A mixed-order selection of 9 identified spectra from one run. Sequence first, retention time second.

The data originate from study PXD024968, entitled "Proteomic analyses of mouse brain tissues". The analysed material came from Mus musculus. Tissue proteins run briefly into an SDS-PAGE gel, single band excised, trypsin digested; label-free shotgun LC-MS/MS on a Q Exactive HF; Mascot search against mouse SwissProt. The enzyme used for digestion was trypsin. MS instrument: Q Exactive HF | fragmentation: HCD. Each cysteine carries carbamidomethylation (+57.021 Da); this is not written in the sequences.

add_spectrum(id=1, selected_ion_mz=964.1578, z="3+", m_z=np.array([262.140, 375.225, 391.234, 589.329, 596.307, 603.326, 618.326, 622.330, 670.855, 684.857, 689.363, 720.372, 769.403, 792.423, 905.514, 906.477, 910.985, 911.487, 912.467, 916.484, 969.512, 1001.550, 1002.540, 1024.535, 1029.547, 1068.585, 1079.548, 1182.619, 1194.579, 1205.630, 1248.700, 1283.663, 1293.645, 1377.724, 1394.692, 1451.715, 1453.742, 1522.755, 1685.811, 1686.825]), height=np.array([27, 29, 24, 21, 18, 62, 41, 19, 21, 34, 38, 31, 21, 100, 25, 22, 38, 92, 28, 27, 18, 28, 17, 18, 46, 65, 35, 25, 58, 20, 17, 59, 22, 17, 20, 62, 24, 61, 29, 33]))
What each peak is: 262.14 y2; 375.23 y3; 603.33 b11^2; 618.33 y5; 622.33 b6; 684.86 b12^2; 689.36 y6; 720.37 b13^2; 769.40 b7; 916.48 y8; 969.51 b9; 1068.59 b10; 1079.55 y9; 1194.58 y10; 1205.63 b11; 1293.65 y11; 1394.69 y12; 1451.72 y13; 1522.76 y14; 1685.81 y15; 1686.83 y15 13C
Putative IDs: {"GKVEAHFSLVHYAGTVDYNIAGWLDK": 0.99}
Elution time: 71.2 minutes

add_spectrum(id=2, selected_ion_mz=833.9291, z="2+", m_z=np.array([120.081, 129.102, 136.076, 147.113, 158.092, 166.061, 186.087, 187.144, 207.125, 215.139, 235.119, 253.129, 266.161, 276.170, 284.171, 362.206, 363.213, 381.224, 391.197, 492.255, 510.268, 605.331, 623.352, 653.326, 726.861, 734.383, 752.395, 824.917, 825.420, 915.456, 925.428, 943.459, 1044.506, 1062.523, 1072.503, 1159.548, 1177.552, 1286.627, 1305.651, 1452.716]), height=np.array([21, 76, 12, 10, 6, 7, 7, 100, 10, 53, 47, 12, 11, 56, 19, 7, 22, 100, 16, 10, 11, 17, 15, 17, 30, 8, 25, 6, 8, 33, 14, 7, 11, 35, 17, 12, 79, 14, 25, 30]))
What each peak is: 120.08 F immonium; 129.10 y1-18; 136.08 Y immonium; 147.11 y1; 187.14 a2; 207.13 internal PH-28; 215.14 b2; 235.12 internal PH; 266.16 y2-18; 276.17 internal FK; 284.17 y2; 362.21 b3; 363.21 y3-18; 381.22 y3; 391.20 internal FKD; 492.26 y4-18; 510.27 y4; 605.33 b5; 623.35 y5; 653.33 y10^2; 726.86 y11^2; 734.38 b6-18; 752.40 b6; 824.92 prec-18^2; 825.42 prec-17^2; 915.46 b7; 1044.51 b8; 1062.52 y8; 1159.55 y9-18; 1177.55 y9; 1286.63 b10; 1305.65 y10; 1452.72 y11
Putative IDs: {"TIFKDFYELEPHK": 0.99}
Elution time: 53.9 minutes

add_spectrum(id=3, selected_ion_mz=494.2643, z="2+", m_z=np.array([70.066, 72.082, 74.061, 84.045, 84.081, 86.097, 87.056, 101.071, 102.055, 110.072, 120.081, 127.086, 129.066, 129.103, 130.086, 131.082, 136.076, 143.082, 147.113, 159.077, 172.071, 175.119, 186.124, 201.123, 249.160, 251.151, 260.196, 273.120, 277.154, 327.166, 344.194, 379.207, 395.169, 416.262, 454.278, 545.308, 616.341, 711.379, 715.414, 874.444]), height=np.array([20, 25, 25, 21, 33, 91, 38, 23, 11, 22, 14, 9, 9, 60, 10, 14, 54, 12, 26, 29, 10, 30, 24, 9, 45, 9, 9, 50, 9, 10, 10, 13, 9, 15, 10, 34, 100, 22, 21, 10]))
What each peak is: 72.08 V immonium; 74.06 a1; 84.05 E-18 immonium; 86.10 L/I immonium; 87.06 N immonium; 101.07 Q immonium; 102.06 E immonium; 131.08 a2; 159.08 b2; 172.07 internal GN; 175.12 y1; 273.12 b3; 416.26 y3; 545.31 y4; 616.34 y5; 715.41 y6
Putative IDs: {"TGNVAEQLR": 0.99}
Elution time: 22.9 minutes

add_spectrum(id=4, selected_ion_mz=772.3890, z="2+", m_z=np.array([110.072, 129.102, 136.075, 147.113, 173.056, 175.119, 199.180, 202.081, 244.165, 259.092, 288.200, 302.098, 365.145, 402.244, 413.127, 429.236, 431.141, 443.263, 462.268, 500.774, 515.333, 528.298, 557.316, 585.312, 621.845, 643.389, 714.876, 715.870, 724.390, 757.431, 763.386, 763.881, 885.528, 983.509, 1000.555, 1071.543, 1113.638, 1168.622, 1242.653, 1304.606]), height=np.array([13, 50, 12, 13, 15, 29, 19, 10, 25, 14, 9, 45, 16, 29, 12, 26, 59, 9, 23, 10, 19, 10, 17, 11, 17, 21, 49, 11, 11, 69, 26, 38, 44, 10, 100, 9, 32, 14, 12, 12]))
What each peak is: 173.06 b2; 175.12 y1; 259.09 internal EE; 288.20 y2; 302.10 b3; 402.24 y3; 413.13 b4-18; 431.14 b4; 443.26 y7^2; 500.77 y8^2; 515.33 y4; 557.32 y9^2; 621.85 y10^2; 643.39 y5; 714.88 y12^2; 757.43 y6; 763.39 prec-18^2; 763.88 prec-17^2; 885.53 y7; 1000.56 y8; 1113.64 y9
Putative IDs: {"DGEEIDKNQINIR": 0.99}
Elution time: 34.7 minutes

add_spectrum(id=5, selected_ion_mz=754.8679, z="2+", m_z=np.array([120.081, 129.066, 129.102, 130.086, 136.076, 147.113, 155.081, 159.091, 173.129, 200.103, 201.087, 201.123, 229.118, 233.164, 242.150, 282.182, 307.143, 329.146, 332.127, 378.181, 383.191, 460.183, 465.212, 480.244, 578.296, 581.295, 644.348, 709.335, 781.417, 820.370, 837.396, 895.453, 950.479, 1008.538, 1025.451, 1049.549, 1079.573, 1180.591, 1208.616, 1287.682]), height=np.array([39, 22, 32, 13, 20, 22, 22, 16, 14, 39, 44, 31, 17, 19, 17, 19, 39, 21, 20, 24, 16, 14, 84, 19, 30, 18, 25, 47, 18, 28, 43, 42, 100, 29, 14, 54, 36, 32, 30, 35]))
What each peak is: 129.07 b2; 129.10 y1-18; 130.09 y1-17; 147.11 y1; 200.10 b3; 201.09 internal AE; 242.15 internal LQ; 307.14 y2; 329.15 b4; 332.13 internal AEM; 378.18 y3; 460.18 b5; 465.21 y4; 578.30 y5; 709.34 y6; 820.37 y7-17; 837.40 y7; 950.48 y8; 1049.55 y9; 1180.59 y10
Putative IDs: {"GAAEMVLQMISACK": 0.99}
Apparently also in the isolation window: LSVEALNSLTGEFK, charge 2, m/z 754.40; its peaks: 201.12 b2; 480.24 y4; 581.30 y5; 895.45 y8; 1008.54 y9; 1079.57 y10; 1208.62 y11
Elution time: 81.0 minutes

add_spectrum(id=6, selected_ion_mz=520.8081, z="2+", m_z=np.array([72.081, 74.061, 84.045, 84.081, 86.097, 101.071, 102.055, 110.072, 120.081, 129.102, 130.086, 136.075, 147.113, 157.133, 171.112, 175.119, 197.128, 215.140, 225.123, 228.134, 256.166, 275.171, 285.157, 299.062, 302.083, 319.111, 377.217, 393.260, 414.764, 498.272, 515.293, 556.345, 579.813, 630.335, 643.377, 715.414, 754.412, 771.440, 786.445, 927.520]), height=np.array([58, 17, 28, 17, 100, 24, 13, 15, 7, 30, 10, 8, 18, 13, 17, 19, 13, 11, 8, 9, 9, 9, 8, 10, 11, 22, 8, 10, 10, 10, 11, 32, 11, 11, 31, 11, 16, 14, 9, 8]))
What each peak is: 72.08 V immonium; 84.05 Q-17 immonium; 84.08 K-17 immonium; 86.10 L/I immonium; 101.07 Q immonium; 129.10 y1-18; 130.09 y1-17; 147.11 y1; 171.11 b2; 228.13 internal VQ; 275.17 y2; 285.16 internal GVQ; 377.22 y7-18^2; 556.35 y5; 643.38 y6; 754.41 y7-17; 771.44 y7; 927.52 y9
Putative IDs: {"LGVQSPALQK": 0.99}
Elution time: 32.0 minutes

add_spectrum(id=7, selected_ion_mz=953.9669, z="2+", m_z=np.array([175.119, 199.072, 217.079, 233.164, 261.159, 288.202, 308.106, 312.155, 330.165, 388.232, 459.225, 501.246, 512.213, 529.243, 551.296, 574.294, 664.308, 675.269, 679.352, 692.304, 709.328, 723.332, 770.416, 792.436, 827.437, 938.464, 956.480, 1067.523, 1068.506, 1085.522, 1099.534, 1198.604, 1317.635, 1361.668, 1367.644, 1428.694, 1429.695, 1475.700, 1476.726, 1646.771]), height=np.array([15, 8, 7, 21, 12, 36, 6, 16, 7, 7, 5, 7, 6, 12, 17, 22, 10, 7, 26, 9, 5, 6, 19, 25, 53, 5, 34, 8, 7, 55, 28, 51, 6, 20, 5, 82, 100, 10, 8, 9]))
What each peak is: 175.12 y1; 233.16 a2; 261.16 b2; 288.20 y2; 529.24 b5-17; 574.29 y5; 692.30 b6-17; 709.33 b6; 770.42 y7; 827.44 y8; 938.46 y9-18; 956.48 y9; 1085.52 y10; 1198.60 y11; 1361.67 y12; 1475.70 y13; 1646.77 y15
Putative IDs: {"FLGNNYLEEGPVGNDIR": 0.99}
Elution time: 66.1 minutes

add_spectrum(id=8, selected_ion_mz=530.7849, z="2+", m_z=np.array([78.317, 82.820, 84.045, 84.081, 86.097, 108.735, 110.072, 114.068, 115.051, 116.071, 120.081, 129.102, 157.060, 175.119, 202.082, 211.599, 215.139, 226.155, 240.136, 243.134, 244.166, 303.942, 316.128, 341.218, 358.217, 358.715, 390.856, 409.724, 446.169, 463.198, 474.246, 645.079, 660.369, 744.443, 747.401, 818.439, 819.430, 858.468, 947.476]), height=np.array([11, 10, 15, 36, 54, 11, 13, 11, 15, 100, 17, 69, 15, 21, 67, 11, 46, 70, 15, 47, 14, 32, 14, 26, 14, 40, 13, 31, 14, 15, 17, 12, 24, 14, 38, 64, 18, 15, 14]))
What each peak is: 84.05 E-18 immonium; 84.08 K-17 immonium; 86.10 L/I immonium; 175.12 y1; 215.14 a2; 243.13 b2; 409.72 y7^2; 474.25 y8^2; 660.37 y5; 747.40 y6; 818.44 y7; 947.48 y8
Putative IDs: {"LEASEEKVR": 0.99}
Elution time: 12.4 minutes

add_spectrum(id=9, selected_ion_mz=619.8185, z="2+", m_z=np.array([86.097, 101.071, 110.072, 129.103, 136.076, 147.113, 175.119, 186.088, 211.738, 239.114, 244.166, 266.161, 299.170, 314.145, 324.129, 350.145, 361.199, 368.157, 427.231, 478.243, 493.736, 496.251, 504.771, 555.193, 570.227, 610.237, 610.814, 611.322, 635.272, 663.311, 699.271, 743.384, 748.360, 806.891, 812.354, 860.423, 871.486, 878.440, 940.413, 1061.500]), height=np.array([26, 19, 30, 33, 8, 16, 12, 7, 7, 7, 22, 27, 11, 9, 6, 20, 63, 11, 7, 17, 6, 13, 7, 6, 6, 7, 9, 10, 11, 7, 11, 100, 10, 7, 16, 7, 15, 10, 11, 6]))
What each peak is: 86.10 L/I immonium; 110.07 H immonium; 175.12 y1; 239.11 internal TH; 266.16 internal HK; 350.15 b3-18; 361.20 y2; 368.16 b3; 478.24 b4-18; 496.25 b4; 504.77 y8^2; 610.81 prec-18^2; 611.32 prec-18^2 13C; 743.38 y6; 860.42 b8-18; 871.49 y7; 878.44 b8
Putative IDs: {"ETHKPLGDWR": 0.99}
Apparently also in the isolation window: IGQQIEM[+15.9949]EM[+15.9949]K, charge 2, m/z 619.79; its peaks: 147.11 y1; 299.17 b3; 427.23 b4; 570.23 y4; 699.27 y5; 812.35 y6; 940.41 y7
Elution time: 20.2 minutes